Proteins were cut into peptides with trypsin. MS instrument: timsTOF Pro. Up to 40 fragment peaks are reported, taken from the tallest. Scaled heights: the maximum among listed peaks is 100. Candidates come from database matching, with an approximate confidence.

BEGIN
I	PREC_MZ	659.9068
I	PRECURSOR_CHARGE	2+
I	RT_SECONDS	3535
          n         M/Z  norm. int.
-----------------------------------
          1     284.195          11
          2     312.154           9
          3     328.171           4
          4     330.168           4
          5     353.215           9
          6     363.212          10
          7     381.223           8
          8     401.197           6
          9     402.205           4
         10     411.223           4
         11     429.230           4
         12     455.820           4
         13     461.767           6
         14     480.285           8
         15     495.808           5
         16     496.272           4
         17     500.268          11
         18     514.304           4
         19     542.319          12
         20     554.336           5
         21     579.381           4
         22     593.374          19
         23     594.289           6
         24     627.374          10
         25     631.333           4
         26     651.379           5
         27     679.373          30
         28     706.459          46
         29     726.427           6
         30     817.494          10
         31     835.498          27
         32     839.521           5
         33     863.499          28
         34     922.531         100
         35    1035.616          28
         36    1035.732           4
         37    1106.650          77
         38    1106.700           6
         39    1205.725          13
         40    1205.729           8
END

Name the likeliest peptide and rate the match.
1) IVAISEIIVHPK	confident, 99%

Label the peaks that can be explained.
b3 at 284.195; y3-H2O at 363.212; y3 at 381.223; y8++ at 461.767; y4 at 480.285; y5 at 593.374; y6 at 706.459; b7 at 726.427; y7-H2O at 817.494; y7 at 835.498; b8 at 839.521; y8 at 922.531; y9 at 1035.616; y10 at 1106.650; y11 at 1205.725

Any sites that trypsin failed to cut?
There are none.

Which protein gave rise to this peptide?
Prothrombin (f2, A0A8C9Y2Z2, Sander lucioperca), residues 444 to 455.

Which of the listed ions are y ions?
y3, y4, y5, y6, y7, y8, y9, y10 and y11.